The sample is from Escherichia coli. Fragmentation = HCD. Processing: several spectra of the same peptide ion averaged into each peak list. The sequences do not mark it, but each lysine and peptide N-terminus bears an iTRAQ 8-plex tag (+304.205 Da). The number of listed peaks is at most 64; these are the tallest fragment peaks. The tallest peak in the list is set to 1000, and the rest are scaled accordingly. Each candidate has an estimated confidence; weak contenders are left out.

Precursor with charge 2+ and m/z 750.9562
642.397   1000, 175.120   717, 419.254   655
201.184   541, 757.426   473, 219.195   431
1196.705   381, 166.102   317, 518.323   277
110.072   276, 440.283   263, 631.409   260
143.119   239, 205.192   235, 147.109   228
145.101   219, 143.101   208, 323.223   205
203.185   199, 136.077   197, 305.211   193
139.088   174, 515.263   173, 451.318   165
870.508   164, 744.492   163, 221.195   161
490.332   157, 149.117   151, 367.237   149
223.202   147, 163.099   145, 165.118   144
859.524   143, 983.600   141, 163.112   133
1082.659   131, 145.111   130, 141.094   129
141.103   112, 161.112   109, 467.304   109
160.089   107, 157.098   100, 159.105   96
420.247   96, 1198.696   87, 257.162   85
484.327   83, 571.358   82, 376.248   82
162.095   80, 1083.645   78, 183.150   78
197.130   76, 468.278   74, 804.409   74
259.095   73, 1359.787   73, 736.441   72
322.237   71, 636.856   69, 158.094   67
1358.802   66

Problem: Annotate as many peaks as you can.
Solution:
642.40 y6
175.12 y1
419.25 b1
757.43 y7
518.32 b2
631.41 b3
305.21 whole tag
870.51 y8
744.49 b4
490.33 a2
859.52 b5
983.60 y9
1082.66 y10
467.30 y4-NH3
257.16 y2-NH3
484.33 y4
571.36 y5
1083.65 y10+i
158.09 y1-NH3

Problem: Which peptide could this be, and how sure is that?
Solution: NVLIN[+0.9840]ASPIVR
Conf.: 99%